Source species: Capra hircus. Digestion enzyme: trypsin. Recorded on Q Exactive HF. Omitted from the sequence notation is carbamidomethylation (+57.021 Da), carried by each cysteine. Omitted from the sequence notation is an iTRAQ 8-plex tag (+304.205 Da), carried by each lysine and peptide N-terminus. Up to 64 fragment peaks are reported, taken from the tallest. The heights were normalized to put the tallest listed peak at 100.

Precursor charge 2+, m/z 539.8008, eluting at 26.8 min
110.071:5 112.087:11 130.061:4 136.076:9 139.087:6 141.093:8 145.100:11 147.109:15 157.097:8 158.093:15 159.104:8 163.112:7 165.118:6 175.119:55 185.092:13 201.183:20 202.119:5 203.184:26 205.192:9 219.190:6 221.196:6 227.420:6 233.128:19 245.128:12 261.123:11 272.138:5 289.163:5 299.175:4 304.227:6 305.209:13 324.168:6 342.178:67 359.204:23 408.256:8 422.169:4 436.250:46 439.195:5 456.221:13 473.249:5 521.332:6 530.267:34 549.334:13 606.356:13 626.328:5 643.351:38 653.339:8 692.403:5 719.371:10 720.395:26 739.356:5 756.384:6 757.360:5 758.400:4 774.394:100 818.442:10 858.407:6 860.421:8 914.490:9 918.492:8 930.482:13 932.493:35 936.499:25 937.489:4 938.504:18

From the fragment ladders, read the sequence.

Precursor: m/z 539.8008; charge: 2+; neutral mass: 1077.587 Da.

y ions: C-terminus first, starting mass water plus a proton (19.018):
y1 175.119: +156.101 = R
y3 359.204: +184.085 = a gap, perhaps P + S
y4 473.249: +114.045 = N
y5 530.267: +57.018 = G
y6 643.351: +113.084 = L/I
Interval from the last y ion to the full peptide (MH+): 435.24 = M with the terminal +304.21

b ladder as read from the N-terminus, with a proton (1.007) as the base:
b1 436.250: +435.243 = M with the terminal +304.21
b2 549.334: +113.084 = L/I
b3 606.356: +57.022 = G
b4 720.395: +114.039 = N
Whole peptide (MH+, less water) minus the last b ion: 340.19 = a gap (residues unknown)

These steps get as far as MLGN{184.085}R, leaving the gaps open. I and L are not distinguished.

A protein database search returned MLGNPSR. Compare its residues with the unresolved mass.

PS weighs 184.085, for the gap of 184.085.
Whole peptide: calculated 1077.591 Da, measured 1077.587.

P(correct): 0.95
Fragment annotation: 342.18: y_3-17, 175.12: y_1, 436.25: b_1, 643.35: y_6, 530.27: y_5, 720.40: b_4, 359.20: y_3, 158.09: y_1-17, 456.22: y_4-17, 305.21: whole tag, 549.33: b_2, 606.36: b_3, 185.09: int(PS), 245.13: y_2-17, 112.09: Imm-R-17, 157.10: int(PS-28), 408.26: a_1, 521.33: a_2, 626.33: y_6-17, 692.40: a_4, 473.25: y_4